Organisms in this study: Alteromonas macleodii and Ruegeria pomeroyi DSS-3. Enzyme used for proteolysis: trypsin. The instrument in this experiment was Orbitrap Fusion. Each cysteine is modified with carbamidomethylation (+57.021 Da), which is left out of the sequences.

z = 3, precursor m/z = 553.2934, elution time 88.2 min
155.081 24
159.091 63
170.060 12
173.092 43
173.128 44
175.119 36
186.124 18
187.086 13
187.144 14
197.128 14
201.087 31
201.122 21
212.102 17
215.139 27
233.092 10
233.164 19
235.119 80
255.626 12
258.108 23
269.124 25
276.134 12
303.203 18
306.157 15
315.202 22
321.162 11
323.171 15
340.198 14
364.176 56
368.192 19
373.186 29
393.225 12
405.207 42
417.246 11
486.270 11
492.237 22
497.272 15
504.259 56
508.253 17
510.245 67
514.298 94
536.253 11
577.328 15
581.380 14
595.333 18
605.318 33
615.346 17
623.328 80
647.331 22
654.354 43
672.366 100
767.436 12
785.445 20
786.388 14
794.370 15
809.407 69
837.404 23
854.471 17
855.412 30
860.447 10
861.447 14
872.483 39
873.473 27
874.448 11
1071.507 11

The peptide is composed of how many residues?
Residue count: 15.

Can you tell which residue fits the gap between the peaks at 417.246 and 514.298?
The match is proline (P): gap 97.052, residue mass 97.053.

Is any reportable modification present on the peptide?
No.

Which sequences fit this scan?
HPFQLYSLGTPNGVK, probability 0.99

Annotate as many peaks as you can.
| m/z | ion |
|---|---|
| 672.366 | y7 |
| 514.298 | y5 |
| 235.119 | b2 |
| 623.328 | b5 |
| 510.245 | b4 |
| 364.176 | b3-H2O |
| 173.128 | SL-CO internal |
| 654.354 | y7-H2O |
| 872.483 | y9 |
| 605.318 | b5-H2O |
| 855.412 | b7-H2O |
| 373.186 | PFQ internal |
| 269.124 | PNG internal |
| 492.237 | b4-H2O |
| 201.122 | SL internal |
| 785.445 | y8 |
| 368.192 | PNGV internal |
| 303.203 | y3 |
| 595.333 | a5 |
| 212.102 | PN internal |
| 854.471 | y9-H2O |
| 615.346 | y6 |
| 497.272 | y5-NH3 |
| 786.388 | b6 |
| 276.134 | FQ internal |
| 255.626 | b4 2+ |
| 767.436 | y8-H2O |
| 393.225 | y8 2+ |
| 417.246 | y4 |
| 486.270 | PFQL internal |

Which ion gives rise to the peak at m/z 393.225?
For m/z 393.225, the assignment is y8 2+: the last 8 residues (LGTPNGVK), charge 2+.

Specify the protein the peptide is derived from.
Glutathione S-transferase family protein (SPO0953, Q5LUU9, Ruegeria pomeroyi), residues 44 to 58.

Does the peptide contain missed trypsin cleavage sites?
None were missed.

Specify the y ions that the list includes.
y3, y4, y5, y6, y7, y8 and y9.